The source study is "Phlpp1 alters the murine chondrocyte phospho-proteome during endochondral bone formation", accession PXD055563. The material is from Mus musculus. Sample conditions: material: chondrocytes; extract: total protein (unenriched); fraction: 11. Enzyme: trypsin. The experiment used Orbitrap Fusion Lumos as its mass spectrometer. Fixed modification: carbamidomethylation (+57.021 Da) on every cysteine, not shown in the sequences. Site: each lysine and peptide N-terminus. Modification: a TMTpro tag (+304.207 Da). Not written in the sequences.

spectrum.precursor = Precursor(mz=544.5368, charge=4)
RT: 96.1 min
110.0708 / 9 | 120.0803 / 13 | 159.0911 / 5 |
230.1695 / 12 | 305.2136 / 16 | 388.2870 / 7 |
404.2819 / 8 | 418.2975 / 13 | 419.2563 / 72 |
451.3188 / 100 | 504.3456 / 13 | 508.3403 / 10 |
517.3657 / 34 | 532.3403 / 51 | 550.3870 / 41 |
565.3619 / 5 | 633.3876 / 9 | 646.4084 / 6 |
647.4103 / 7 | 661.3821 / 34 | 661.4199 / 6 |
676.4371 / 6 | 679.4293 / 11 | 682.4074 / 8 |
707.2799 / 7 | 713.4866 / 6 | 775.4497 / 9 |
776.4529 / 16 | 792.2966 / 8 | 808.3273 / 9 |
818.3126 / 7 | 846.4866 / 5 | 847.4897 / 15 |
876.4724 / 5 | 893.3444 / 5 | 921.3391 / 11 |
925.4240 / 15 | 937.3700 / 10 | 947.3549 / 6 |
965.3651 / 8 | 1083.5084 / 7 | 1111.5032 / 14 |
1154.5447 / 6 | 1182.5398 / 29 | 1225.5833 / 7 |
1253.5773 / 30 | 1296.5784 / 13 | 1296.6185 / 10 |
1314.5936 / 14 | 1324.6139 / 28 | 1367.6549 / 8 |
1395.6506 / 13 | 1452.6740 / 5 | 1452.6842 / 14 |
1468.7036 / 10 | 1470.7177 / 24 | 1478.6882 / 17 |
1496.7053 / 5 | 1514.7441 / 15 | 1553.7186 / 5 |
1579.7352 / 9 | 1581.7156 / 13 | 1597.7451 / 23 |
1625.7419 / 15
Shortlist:
- NLEPEWAAAATEVK and a calcium ion in place of two protons (+37.947 Da), position not fixed by the fragments | 0.90
Source protein: Protein disulfide-isomerase A6 (Pdia6, Q922R8) | Residues: 195-208
Explained peaks:
  159.09 immonium W
  305.21 tag ion
  419.26 b1
  451.32 y1
  504.35 a2
  532.34 b2
  550.39 y2
  633.39 a3
  661.38 b3
  661.42 y3-H2O
  679.43 y3
  925.42 b5
  1083.51 a6
  1111.50 b6
  1154.54 a7
  1182.54 b7
  1225.58 a8
  1253.58 b8
  1296.62 a9
  1324.61 b9
  1367.65 a10
  1395.65 b10
  1468.70 a11
  1478.69 b11-H2O
  1496.71 b11
  1514.74 y11
  1597.75 a12
  1625.74 b12